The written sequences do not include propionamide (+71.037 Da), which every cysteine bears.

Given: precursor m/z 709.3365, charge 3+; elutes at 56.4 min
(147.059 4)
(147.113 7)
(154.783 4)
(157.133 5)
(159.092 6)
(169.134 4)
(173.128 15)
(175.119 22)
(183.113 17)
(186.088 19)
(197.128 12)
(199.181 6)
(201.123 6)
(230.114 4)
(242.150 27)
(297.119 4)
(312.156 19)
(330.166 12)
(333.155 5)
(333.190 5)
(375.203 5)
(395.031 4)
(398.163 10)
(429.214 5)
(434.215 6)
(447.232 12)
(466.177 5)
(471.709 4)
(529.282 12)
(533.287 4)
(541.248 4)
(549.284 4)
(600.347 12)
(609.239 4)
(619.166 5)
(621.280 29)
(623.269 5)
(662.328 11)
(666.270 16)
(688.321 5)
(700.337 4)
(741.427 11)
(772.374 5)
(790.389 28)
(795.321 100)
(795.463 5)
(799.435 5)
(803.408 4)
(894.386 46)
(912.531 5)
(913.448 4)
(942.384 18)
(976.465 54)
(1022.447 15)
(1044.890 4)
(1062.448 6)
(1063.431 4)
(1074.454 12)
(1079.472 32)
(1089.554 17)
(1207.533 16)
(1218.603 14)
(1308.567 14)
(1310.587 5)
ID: GALMANFLTQGQVCCNGTR
Conf.: very strong, 99%
Next best: n/a
Calculated monoisotopic mass: 2124.9867 Da
Precursor mass error: +0.5 ppm
Backbone bonds with an ion: 11 of 18
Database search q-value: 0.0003
Organism: Homo sapiens
Order taken from the database: G1-L3, M4-L8, G17-T18
Peak labels:
175.119 → y1
186.088 → int(AN)
230.114 → int(TQ)
242.150 → b3
333.155 → int(ANF)
333.190 → y3
375.203 → int(NFL)
398.163 → y6^2
429.214 → y4-H2O
447.232 → y4
541.248 → b6-NH3
621.280 → y5
688.321 → b7-NH3
795.321 → y6
894.386 → y7
1022.447 → y8
1062.448 → y9-NH3
1079.472 → y9
1207.533 → y10
1308.567 → y11

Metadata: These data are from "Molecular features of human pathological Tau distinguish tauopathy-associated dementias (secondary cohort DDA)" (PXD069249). Species sampled: Homo sapiens. The digest was prepared with trypsin. Measured on Q Exactive HF (HCD).